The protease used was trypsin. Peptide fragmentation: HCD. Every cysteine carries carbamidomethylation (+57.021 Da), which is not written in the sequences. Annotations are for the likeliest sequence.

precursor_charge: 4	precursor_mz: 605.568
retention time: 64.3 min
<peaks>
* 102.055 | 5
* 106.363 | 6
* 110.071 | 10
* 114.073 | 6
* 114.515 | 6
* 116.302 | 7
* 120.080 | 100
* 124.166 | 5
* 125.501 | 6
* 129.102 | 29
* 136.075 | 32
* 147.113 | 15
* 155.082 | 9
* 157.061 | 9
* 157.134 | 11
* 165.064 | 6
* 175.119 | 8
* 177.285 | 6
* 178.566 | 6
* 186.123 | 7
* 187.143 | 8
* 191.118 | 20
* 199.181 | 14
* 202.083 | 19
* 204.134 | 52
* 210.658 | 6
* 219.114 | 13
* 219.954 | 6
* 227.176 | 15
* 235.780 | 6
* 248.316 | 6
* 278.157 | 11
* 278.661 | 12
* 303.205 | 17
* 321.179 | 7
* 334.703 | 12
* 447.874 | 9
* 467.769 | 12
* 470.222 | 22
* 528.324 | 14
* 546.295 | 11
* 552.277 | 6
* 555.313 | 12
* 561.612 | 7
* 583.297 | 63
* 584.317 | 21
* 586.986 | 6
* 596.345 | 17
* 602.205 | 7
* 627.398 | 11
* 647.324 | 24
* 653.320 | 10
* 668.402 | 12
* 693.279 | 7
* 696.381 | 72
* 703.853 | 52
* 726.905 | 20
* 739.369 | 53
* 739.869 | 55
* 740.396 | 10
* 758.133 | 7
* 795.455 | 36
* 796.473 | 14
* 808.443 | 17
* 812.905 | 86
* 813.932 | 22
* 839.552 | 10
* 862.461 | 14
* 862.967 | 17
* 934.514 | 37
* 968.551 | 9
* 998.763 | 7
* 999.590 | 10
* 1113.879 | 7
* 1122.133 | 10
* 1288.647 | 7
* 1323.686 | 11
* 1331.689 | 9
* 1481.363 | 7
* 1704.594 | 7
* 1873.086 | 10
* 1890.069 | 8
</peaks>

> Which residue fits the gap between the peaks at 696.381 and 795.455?
Subtraction gives 99.074, which matches the residue mass of valine (V) (99.068).

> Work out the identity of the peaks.
y1 147.113
y2 204.134
y3 303.205
y5 546.295
y11(2+) 647.324
y12(2+) 703.853
y13(2+) 739.369
y14(2+) 812.905
b5 470.222
b6 583.297
b7 696.381
b8 795.455
y1-H2O 129.102
y2-H2O 186.123
FA-CO internal 191.118
LL-CO internal 199.181
FA internal 219.114
LL internal 227.176
E immonium 102.055
H immonium 110.071
F immonium 120.080
y13(2+)+i 739.869

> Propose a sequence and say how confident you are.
{"AGHGFLLVFAINDRQSFNEVGK": 0.99}